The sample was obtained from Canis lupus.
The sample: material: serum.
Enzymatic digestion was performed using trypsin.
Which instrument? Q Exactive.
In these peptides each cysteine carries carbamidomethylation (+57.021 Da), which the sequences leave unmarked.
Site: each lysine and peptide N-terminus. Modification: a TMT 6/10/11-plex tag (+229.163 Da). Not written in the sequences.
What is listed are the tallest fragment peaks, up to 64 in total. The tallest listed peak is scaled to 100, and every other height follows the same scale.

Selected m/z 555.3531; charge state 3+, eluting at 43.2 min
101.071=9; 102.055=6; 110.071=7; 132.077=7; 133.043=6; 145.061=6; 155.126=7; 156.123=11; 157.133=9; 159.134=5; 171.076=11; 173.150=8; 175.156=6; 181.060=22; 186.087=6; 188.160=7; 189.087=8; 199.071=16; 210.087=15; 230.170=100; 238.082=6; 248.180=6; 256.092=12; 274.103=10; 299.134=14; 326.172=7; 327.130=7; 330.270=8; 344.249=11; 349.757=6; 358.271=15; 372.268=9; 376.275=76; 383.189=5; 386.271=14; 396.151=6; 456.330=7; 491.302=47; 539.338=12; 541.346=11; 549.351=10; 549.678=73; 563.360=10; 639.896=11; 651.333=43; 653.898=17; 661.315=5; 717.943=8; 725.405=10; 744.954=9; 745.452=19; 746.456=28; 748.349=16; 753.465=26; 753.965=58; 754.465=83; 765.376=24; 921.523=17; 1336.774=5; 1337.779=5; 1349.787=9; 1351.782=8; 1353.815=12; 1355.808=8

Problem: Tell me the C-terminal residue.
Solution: It is lysine (K).

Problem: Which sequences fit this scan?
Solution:
  RKPVGEYK (98%)

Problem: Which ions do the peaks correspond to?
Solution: 102.055 = imm(E), 230.170 = tag ion, 372.268 = b2^2, 376.275 = y1, 383.189 = internal-PVGE, 386.271 = b1, 539.338 = y2, 549.351 = precursor-18^3, 549.678 = precursor-17^3, 563.360 = b6^2, 639.896 = y7^2, 725.405 = y4, 921.523 = y6

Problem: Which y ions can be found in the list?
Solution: y1, y2, y4, y6 and y7.